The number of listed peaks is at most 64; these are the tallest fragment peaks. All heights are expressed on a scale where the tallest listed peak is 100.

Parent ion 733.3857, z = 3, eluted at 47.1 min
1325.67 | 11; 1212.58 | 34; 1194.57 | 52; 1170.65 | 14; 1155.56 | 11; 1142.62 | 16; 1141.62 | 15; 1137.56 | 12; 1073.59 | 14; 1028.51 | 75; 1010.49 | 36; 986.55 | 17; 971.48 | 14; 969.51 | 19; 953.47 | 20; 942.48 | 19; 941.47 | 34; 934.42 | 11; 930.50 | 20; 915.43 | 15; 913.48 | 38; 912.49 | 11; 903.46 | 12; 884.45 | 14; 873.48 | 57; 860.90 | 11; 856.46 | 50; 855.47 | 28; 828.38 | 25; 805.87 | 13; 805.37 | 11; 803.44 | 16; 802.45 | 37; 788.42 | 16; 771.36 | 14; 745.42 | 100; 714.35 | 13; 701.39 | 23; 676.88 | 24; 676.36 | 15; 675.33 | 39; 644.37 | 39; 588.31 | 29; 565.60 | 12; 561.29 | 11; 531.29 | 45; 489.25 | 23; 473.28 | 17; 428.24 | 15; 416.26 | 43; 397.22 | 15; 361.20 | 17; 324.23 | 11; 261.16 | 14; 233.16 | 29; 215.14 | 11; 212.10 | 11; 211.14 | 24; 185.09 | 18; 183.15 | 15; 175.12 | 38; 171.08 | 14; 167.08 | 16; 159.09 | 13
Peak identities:
167.08 → int(SP-H2O)
175.12 → y1
185.09 → int(SP)
215.14 → int(TL)
233.16 → a2
261.16 → b2
416.26 → y3
428.24 → y7-H2O 2+
531.29 → y4
644.37 → y5
676.88 → y12-H2O 2+
714.35 → b5
745.42 → y6
771.36 → b6
828.38 → b7
855.47 → y7-H2O
856.46 → y7-NH3
873.48 → y7
913.48 → a8
941.47 → b8
986.55 → y8
1010.49 → b9-H2O
1028.51 → b9
1073.59 → y9
1170.65 → y10
1194.57 → b11-H2O
1212.58 → b11
1325.67 → b12
Best hit: IFC(cam)VH(cam)GGLSPSIQTLDQIR, 70%
Observed mass: 2197.135 Da

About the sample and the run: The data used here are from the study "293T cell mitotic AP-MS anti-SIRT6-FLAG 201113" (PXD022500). Derived from Homo sapiens. The sample: strain: HEK293T; material: cells; treatment: paclitaxel (mitotic arrest); time: mitosis; medium: DMEM with 10% fetal bovine serum; extract: anti-FLAG immunoprecipitation, in-gel digest. The proteins were cleaved with trypsin. The measurements used Q Exactive HF as the mass spectrometer and HCD for fragmentation.